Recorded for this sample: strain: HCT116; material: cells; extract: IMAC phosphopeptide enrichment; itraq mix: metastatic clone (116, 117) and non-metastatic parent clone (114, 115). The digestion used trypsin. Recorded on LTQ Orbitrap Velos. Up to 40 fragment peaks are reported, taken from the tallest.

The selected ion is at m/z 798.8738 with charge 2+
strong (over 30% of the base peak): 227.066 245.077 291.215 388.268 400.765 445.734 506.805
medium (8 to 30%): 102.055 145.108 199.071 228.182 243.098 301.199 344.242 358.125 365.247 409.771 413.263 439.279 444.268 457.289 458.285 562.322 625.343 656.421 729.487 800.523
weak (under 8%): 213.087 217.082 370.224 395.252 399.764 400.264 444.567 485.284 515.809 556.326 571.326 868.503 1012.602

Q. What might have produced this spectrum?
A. (ac)-AEDEPDAK(itraq4)S(ph)PK(itraq4)
Probability correct: 99%
Next best: none found

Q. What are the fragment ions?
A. 102.055 [imm(E)], 145.108 [tag ion], 213.087 [PD internal], 217.082 [ED-CO internal], 227.066 [ED-H2O internal], 243.098 [b2+], 245.077 [ED internal], 291.215 [y1+], 344.242 [AK(itraq4) internal], 358.125 [b3+], 388.268 [y2+], 400.765 [y5-H3PO4++], 457.289 [y3-H3PO4+], 458.285 [y6-H3PO4++], 506.805 [y7-H3PO4++], 571.326 [y8-H3PO4++], 729.487 [y4-H3PO4+], 800.523 [y5-H3PO4+], 1012.602 [y7-H3PO4+]

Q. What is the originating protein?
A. DNA-binding protein RFX5 (RFX5, P48382), residues 2 to 12.

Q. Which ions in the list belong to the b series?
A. b2 and b3.

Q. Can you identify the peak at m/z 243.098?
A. That's b2+ at m/z 243.098, in other words the first 2 residues (AE), charge 1+.

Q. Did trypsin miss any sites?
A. Cleavage was missed after K8, for a total of 1.